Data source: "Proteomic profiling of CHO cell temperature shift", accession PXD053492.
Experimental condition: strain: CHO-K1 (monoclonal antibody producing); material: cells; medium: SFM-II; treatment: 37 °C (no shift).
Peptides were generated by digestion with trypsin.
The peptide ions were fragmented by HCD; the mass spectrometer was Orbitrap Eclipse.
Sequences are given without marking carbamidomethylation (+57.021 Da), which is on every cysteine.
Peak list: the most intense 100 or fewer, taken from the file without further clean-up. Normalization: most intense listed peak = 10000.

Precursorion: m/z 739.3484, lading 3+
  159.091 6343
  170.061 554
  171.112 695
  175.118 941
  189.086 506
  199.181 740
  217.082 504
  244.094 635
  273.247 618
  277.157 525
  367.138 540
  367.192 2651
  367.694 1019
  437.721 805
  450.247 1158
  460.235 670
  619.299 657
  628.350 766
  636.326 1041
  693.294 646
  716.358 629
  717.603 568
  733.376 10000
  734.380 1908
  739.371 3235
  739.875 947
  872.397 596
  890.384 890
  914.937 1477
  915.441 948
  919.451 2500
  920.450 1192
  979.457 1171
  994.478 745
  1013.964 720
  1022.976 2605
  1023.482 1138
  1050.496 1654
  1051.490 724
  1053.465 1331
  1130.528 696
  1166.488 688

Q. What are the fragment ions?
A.
159.091 → imm. W
171.112 → b2
175.118 → y1
189.086 → int. TD-CO
217.082 → int. TD
244.094 → int. GDA
367.192 → y5++
367.694 → y5++ 13C
450.247 → y3
460.235 → y6++
619.299 → y4-NH3
636.326 → y4
716.358 → y5-NH3
733.376 → y5
734.380 → y5 13C
872.397 → b9-H2O
890.384 → b9
919.451 → y6
920.450 → y6 13C
1050.496 → y7
1053.465 → b10

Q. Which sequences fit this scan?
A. IGDAVSMTDYLMWPWFQR, 99%

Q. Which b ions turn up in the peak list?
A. b2, b9 and b10.

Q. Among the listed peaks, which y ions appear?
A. y1, y3, y4, y5, y6 and y7.

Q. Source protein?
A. Glutathione-dependent dehydroascorbate reductase (I79_024438, G3IKN5), residues 133 to 150 (other genes whose proteins hold it: 1).

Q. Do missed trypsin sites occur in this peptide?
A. Zero missed sites.